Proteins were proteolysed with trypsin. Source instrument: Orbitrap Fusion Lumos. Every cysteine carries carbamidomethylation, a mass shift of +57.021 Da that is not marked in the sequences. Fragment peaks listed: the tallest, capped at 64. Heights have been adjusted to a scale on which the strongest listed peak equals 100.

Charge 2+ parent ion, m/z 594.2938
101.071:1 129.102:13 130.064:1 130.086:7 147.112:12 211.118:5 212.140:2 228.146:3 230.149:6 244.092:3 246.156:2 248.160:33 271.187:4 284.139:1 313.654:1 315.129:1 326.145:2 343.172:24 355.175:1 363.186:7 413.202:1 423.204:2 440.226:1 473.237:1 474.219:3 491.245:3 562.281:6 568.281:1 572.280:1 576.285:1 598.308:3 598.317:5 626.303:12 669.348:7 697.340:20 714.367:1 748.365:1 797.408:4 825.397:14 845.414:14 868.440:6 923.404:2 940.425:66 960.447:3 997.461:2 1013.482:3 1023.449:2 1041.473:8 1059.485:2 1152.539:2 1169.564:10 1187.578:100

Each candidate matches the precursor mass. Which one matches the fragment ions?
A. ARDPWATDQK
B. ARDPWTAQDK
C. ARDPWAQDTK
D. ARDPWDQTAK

Option C: ARDPWAQDTK. In terms of matched b and y ions, the counts are 14 for A, 12 for B, 18 for C and 12 for D.

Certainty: 99%
Ions assigned: p = 1187.58, b8 = 940.43, y2 = 248.16, b3 = 343.17, b6 = 697.34, y7 = 845.41, b7 = 825.40, y1-H2O = 129.10, b5 = 626.30, y1 = 147.11, b9 = 1041.47, y3 = 363.19, y1-NH3 = 130.09, a6 = 669.35, y5 = 562.28, y2-H2O = 230.15, b2-NH3 = 211.12, a7 = 797.41, b2 = 228.15, a9 = 1013.48, y4 = 491.25, a5 = 598.31, QD internal = 244.09, y4-NH3 = 474.22, y8 = 960.45, b8-NH3 = 923.40, b3-NH3 = 326.15, b7²⁺ = 413.20, AQD internal = 315.13, y4-H2O = 473.24, immonium Q = 101.07, PWA internal = 355.18, y6 = 748.37, PW internal = 284.14, b5²⁺ = 313.65, b4 = 440.23